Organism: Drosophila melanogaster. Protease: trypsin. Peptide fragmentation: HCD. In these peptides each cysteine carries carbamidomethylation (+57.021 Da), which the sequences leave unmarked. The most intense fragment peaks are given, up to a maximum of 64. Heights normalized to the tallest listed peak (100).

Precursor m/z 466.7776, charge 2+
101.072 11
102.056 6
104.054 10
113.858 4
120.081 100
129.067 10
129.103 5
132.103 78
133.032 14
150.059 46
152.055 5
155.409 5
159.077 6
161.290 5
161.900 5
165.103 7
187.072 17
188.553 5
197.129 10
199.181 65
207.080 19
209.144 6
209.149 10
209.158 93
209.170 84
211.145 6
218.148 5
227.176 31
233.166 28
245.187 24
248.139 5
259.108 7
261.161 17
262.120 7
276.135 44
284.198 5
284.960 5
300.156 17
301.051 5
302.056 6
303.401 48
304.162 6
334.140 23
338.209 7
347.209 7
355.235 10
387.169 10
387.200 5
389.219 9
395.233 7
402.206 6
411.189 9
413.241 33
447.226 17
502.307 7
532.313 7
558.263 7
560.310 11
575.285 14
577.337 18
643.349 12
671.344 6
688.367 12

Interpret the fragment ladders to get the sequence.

Precursor record: m/z 466.7776 | charge 2+ | neutral mass 931.541 Da.

Beginning at a proton (1.007), read the b ions from the N-terminus:
b2 227.176: +226.169 = possibly L/I + L/I
b3 284.198: +57.022 = G
b4 413.241: +129.043 = E
b5 560.310: +147.069 = F
b6 688.367: +128.057 = Q
Beyond the last b ion, up to the whole peptide (MH+, less water): 226.17 = possibly L/I + L/I

These steps get as far as {226.169}GEFQ{226.17}, leaving the gaps open.

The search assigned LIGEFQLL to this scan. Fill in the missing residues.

226.169 = LI (calculated 226.168)
226.17 = LL (calculated 226.168)
The peptide's calculated mass is 931.538 Da.

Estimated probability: 0.99
Ions assigned:
y_1 132.103
y_2 245.187
b_2 227.176
b_3 284.198
b_4 413.241
b_5 560.310
b_6 688.367
y_3-18 355.235
y_4-18 502.307
b_4-18 395.233
b_6-17 671.344
a_2 199.181
a_5 532.313
internal-IGE 300.156
internal-GEF 334.140
internal-FQL 389.219
internal-IGEF 447.226
Q immonium 101.072
E immonium 102.056
F immonium 120.081